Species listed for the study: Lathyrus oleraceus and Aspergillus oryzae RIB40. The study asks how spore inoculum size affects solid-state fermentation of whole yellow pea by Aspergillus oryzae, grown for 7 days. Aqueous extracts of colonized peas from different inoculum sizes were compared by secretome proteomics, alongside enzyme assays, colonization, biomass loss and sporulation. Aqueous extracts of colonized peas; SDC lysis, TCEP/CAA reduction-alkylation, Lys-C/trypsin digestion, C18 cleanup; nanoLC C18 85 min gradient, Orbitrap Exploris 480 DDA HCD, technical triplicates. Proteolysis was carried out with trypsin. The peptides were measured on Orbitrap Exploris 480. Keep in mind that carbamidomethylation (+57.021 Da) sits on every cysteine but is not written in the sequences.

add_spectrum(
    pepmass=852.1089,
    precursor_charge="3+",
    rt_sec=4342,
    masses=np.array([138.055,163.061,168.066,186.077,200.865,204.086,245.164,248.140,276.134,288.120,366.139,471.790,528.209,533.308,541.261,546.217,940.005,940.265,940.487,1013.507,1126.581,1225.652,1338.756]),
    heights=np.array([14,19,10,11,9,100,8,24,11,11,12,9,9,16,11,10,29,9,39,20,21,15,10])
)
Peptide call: QFTEGLPVDQTLVLDDHIIGTSR - strong, 90%
Modifications: none
Molecular formula: C112H180N30O38
Mass error: -1.0 ppm
Share of listed intensity explained: 42%
Protein's organism: Aspergillus oryzae
Observed mass: 2553.305 Da
Marked peaks: y17++ 940.005 | a2 248.140 | y10 1126.581 | y9 1013.507 | y5 533.308 | y11 1225.652 | b2 276.134 | int PVDQT 541.261 | int TEG 288.120 | b5-NH3 546.217 | y12 1338.756